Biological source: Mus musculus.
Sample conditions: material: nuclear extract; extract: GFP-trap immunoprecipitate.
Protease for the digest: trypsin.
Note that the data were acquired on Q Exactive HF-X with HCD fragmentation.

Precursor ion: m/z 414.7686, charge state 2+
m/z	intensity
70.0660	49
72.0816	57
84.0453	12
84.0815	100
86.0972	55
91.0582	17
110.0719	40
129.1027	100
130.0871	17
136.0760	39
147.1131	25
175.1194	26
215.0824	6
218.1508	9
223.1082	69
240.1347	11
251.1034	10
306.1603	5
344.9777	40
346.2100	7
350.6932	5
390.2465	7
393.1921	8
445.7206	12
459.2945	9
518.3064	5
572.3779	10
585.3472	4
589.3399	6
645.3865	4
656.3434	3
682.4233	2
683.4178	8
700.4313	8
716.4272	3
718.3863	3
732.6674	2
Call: KQILQAK, probability 50%; KQLLQAK, probability 50%
The sequence fits with Ile and with Leu.
Neutral mass: 827.523 Da
Identified fragments under the best match:
70.0660	49	unassigned
72.0816	57	unassigned
84.0453	12	imm. Q-NH3
84.0815	100	imm. K-NH3
86.0972	55	imm. L/I
91.0582	17	unassigned
110.0719	40	unassigned
129.1027	100	y1-H2O
130.0871	17	y1-NH3
136.0760	39	unassigned
147.1131	25	y1
175.1194	26	unassigned
215.0824	6	unassigned
218.1508	9	y2
223.1082	69	unassigned
240.1347	11	b2-NH3
251.1034	10	unassigned
306.1603	5	unassigned
344.9777	40	unassigned
346.2100	7	y3
350.6932	5	unassigned
390.2465	7	unassigned
393.1921	8	unassigned
445.7206	12	unassigned
459.2945	9	y4
518.3064	5	unassigned
572.3779	10	y5
585.3472	4	unassigned
589.3399	6	unassigned
645.3865	4	unassigned
656.3434	3	unassigned
682.4233	2	b6
683.4178	8	y6-NH3
700.4313	8	y6
716.4272	3	unassigned
718.3863	3	unassigned
732.6674	2	unassigned